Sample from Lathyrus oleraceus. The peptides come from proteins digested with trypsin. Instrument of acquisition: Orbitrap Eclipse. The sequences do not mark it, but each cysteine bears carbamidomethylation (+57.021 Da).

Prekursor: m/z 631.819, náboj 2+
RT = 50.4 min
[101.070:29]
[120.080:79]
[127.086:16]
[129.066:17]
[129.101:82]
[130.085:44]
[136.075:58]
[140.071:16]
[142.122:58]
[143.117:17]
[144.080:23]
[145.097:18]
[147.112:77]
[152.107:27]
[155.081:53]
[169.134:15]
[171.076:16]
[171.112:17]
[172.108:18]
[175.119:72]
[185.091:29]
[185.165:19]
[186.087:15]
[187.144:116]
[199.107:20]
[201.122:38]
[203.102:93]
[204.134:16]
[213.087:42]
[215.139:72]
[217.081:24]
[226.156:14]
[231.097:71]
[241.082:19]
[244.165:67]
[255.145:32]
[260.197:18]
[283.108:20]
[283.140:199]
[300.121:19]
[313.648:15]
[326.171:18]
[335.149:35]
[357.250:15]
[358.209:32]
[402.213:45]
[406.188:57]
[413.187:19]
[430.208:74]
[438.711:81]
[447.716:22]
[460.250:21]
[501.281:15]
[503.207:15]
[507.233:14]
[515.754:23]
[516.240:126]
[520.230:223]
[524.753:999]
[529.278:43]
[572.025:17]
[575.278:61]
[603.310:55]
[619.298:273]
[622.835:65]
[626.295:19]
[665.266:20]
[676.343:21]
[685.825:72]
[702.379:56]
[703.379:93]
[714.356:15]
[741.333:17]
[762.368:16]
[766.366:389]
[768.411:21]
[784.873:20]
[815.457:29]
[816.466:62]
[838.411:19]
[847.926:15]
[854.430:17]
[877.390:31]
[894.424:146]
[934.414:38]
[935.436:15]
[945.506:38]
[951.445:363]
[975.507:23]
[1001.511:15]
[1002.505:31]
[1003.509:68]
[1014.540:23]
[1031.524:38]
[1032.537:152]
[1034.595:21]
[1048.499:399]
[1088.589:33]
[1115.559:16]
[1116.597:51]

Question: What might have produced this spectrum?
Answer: LTPGQFVNACR, 99%

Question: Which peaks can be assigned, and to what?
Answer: 101.070 imm Q, 120.080 imm F, 127.086 int PG-28, 155.081 int PG, 171.112 int TP-28, 175.119 y1, 186.087 int GQ, 187.144 a2, 199.107 int TP, 215.139 b2, 283.140 int PGQ, 335.149 y2, 406.188 y3, 430.208 int PGQF, 447.716 y7(2+), 503.207 y4-17, 516.240 y9-17(2+), 520.230 y4, 524.753 y9(2+), 529.278 int PGQFV, 575.278 y10(2+), 619.298 y5, 766.366 y6, 877.390 y7-17, 894.424 y7, 934.414 y8-17, 951.445 y8, 1048.499 y9